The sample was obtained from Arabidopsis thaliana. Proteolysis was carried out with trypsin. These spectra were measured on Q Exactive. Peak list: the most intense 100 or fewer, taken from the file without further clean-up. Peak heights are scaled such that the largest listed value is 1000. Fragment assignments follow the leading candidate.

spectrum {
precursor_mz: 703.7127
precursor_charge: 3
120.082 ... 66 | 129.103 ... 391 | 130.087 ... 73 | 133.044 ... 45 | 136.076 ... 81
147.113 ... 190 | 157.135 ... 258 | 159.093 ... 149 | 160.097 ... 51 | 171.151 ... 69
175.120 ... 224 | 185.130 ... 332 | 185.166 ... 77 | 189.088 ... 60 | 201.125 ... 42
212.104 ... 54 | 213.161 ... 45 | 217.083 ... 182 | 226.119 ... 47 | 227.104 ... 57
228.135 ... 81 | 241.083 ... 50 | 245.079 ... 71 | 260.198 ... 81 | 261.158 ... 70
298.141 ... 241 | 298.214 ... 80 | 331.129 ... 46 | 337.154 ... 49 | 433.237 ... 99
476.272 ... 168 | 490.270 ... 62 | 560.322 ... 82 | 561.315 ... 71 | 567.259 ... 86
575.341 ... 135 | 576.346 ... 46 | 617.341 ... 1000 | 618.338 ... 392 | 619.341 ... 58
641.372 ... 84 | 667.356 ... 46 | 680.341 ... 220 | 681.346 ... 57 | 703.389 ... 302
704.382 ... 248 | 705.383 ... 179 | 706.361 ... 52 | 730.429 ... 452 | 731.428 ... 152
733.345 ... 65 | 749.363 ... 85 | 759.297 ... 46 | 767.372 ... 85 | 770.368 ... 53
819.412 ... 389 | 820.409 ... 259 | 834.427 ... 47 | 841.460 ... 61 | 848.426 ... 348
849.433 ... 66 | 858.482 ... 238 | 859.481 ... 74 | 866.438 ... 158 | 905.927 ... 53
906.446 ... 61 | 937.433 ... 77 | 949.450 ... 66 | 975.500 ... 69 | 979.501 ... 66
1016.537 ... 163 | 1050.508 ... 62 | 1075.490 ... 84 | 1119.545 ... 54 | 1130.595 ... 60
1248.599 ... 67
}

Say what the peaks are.
175.120	y1 +R
560.322	y5
617.341	y6 +G
730.429	y7 +L
858.482	y8 +Q
1016.537	y10 +GT
1130.595	y11 +N
567.259	b6
680.341	b7 +L
767.372	b8 +S
866.438	b9 +V
490.270	b10^2 +L
841.460	y8-17
212.104	b3-18
749.363	b8-18
848.426	b9-18
157.135	internal-AL-28
185.130	internal-AL
185.166	internal-VL-28
201.125	internal-LS
213.161	internal-VL
228.135	internal-LN
681.346	b7 13C
731.428	y7 13C
849.433	b9-18 13C
859.481	y8 13C

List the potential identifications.
ASAEHALSVLNGTQLGGQSIR (prob. 0.99)

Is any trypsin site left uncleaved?
No missed sites.

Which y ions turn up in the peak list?
y1, y5, y6, y7, y8, y10 and y11.